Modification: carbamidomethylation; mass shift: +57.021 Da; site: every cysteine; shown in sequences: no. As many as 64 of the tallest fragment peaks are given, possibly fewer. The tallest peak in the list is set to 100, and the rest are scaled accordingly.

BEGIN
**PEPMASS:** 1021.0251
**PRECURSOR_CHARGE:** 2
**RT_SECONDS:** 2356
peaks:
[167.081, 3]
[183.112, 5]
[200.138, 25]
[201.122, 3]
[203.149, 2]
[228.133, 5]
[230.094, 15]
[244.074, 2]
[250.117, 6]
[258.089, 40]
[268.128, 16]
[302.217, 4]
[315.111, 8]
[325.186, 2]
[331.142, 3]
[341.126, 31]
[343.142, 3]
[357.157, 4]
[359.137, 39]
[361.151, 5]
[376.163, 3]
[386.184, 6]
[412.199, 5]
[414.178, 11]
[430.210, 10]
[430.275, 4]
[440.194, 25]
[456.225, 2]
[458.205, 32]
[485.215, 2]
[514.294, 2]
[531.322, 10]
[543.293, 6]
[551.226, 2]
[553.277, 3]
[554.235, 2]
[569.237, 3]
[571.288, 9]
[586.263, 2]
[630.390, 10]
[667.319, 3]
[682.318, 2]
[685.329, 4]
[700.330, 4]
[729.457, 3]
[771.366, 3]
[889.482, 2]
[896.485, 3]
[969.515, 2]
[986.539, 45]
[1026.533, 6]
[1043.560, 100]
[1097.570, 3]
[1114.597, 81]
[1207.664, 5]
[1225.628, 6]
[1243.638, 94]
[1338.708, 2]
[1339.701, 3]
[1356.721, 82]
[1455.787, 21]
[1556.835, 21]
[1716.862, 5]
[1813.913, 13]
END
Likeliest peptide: NIPCTVIEAGPCVVTQVR(me2)
Confidence: probable, 90%
Formula: C87H149N25O27S2
Calculated mass: 2040.0496 Da
Precursor mass error: -6.8 ppm
Intensity explained: 88%
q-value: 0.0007
Protein: Large ribosomal subunit protein uL3 (rplC, A5FMY1)
Position in protein: 21-38
Taxon: Flavobacterium johnsoniae
Measured neutral mass: 2040.036 Da
Stretches of unproven order: N1-I2
Fragment annotation: {"internal TV-H2O": 183.112, "a2": 200.138, "internal TV": 201.122, "y1": 203.149, "b2": 228.133, "internal PC-CO": 230.094, "internal PC": 258.089, "y2": 302.217, "internal GPC": 315.111, "b3": 325.186, "internal PCT-H2O": 341.126, "internal CTV-H2O": 343.142, "internal PCV": 357.157, "internal PCT": 359.137, "internal CTV": 361.151, "internal GPCV": 414.178, "y3": 430.275, "internal PCVV": 456.225, "internal PCTV": 458.205, "b4": 485.215, "y4-NH3": 514.294, "y4": 531.322, "b5-NH3": 569.237, "internal PCTVI": 571.288, "b5": 586.263, "y5": 630.390, "b6-H2O": 667.319, "b6": 685.329, "internal PCTVIE": 700.330, "y6": 729.457, "y7": 889.482, "y8-NH3": 969.515, "y8": 986.539, "y9-NH3": 1026.533, "y9": 1043.560, "y10-NH3": 1097.570, "y10": 1114.597, "y11-H2O": 1225.628, "y11": 1243.638, "y12-H2O": 1338.708, "y12-NH3": 1339.701, "y12": 1356.721, "y13": 1455.787, "y14": 1556.835, "y15": 1716.862, "y16": 1813.913}

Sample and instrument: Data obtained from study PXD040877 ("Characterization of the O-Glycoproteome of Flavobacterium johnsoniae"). The sample was obtained from Flavobacterium johnsoniae UW101. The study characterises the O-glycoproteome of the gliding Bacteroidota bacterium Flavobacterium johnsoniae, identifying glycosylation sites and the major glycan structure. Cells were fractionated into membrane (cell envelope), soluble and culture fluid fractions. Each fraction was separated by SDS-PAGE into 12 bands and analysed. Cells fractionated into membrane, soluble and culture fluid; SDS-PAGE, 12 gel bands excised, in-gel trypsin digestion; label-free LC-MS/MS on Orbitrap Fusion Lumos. Experimental condition: strain: UW101; material: soluble fraction; extract: SDS-PAGE gel bands, trypsin digest. Proteolysis was carried out with trypsin. Data acquired on Orbitrap Fusion Lumos.